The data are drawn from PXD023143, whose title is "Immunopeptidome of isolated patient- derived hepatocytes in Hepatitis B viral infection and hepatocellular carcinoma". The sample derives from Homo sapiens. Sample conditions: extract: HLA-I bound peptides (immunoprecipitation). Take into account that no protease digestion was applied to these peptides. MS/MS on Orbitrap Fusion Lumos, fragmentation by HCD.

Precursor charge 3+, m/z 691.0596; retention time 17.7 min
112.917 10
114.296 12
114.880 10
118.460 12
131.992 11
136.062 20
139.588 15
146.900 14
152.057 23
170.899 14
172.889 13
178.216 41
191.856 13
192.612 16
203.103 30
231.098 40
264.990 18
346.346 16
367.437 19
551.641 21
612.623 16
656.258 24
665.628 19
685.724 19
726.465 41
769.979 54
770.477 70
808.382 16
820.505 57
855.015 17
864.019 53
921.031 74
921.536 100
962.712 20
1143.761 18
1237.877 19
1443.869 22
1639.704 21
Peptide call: TENSTSAPAAKPKRAKASKK, fairly high
Elemental formula: C87H155N29O29
Backbone bonds with an ion: 5 of 19
Organism: Homo sapiens
Observed mass: 2070.157 Da
Order taken from the database: T1-E2, A7-K20
Peak labels:
- 203.103: a2
- 231.098: b2
- 726.465: y14++
- 769.979: y15++
- 770.477: y15++ 13C
- 820.505: y16++
- 855.015: y17-H2O++
- 864.019: y17++